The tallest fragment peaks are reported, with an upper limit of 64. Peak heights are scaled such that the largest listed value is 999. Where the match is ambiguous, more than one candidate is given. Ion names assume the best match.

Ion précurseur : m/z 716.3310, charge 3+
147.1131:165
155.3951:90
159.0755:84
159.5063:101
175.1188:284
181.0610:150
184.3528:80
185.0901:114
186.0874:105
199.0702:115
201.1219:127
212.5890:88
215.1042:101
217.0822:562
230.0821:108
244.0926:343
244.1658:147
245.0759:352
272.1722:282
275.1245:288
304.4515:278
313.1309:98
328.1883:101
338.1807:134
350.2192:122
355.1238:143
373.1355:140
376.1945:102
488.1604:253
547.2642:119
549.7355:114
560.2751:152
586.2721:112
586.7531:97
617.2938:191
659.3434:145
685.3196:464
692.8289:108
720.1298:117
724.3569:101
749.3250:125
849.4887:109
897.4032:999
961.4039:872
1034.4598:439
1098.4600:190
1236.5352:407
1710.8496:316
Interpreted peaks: 175.1188 y1+; 376.1945 y3+; 749.3250 y6+; 961.4039 y8+; 1098.4600 y9+; 549.7355 y9++; 245.0759 b2+; 373.1355 b3+; 488.1604 b4+; 897.4032 y8-CH4SO+; 1034.4598 y9-CH4SO+; 1710.8496 y15-CH4SO+; 355.1238 b3-H2O+; 217.0822 a2+; 328.1883 int DVL; 350.2192 int LVH
Interpretation: DEQDVLLVHHPDM[+15.9949]PENSR
Reliability: highly likely
Molecular formula: C89H139N27O33S
Monoisotopic mass: 2145.9749 Da
Mass error: -1.8 ppm
Share of listed intensity explained: 50%
Bonds covered: 8 of 17
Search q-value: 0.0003
Protein: GTPase Era, mitochondrial (ERAL1, O75616)
Residues: 95-112
Species: Homo sapiens
Neutral mass: 2145.971 Da
Stretches of unproven order: D1-E2, V5-H9, P11-D12, M13-E15, N16-S17

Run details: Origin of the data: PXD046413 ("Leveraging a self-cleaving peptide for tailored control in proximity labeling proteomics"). Sample species: Homo sapiens. Sample conditions: material: cells; extract: streptavidin pull-down of biotinylated proteins. Digestion enzyme: trypsin. The instrument in this experiment was Q Exactive HF. Peaks come from MaxQuant's processed lists, in which most multiply charged fragments are given as 1+.